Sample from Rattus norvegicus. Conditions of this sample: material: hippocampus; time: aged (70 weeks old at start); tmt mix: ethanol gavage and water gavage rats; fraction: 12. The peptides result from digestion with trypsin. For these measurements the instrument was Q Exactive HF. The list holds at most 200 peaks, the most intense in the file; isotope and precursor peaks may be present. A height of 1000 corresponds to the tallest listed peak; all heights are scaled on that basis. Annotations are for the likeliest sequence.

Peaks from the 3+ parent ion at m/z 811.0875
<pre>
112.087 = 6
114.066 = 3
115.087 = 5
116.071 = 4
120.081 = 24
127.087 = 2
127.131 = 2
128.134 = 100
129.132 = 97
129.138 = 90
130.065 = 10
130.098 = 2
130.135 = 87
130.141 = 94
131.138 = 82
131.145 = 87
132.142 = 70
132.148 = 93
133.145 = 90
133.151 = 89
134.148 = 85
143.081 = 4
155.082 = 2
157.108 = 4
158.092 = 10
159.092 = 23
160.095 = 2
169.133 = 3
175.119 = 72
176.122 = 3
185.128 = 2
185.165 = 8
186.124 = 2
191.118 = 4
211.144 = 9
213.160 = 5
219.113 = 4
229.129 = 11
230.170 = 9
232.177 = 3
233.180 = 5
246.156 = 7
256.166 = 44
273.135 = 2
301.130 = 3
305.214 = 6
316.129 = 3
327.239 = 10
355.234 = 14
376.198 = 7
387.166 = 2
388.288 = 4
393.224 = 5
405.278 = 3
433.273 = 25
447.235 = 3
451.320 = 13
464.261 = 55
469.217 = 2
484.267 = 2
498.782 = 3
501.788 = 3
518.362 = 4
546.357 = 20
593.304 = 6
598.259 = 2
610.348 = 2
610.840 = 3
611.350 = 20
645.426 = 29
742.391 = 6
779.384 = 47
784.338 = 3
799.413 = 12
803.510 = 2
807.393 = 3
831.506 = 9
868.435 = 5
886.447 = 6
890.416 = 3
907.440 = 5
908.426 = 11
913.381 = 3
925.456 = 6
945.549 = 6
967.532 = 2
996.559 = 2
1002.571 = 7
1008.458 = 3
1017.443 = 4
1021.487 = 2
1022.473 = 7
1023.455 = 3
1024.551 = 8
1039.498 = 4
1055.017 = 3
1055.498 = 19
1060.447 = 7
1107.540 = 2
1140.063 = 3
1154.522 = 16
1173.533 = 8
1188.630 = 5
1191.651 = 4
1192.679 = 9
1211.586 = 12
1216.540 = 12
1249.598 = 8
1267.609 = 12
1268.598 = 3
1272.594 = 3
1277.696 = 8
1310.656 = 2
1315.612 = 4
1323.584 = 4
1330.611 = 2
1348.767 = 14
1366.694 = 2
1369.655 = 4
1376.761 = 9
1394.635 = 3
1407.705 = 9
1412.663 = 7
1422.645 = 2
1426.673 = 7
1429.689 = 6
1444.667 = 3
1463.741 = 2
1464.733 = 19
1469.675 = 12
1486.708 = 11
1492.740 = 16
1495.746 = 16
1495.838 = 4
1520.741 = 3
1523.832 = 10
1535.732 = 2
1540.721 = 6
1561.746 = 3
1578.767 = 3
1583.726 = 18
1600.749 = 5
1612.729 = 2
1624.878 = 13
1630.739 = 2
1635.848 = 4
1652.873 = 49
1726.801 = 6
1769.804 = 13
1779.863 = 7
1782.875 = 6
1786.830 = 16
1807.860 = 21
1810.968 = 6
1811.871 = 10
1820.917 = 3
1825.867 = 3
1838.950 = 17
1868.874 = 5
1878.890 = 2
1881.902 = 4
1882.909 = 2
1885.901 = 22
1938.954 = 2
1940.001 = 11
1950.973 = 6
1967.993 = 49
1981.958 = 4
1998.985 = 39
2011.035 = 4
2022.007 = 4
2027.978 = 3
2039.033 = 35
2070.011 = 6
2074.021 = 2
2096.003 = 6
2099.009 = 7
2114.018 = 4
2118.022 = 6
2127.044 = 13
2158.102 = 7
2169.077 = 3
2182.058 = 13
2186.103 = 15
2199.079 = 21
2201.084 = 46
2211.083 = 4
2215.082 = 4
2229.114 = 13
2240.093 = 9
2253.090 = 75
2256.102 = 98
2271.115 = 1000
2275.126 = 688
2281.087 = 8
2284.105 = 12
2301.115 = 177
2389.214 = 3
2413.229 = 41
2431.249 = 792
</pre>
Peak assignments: none made
Possible identities: no reliable match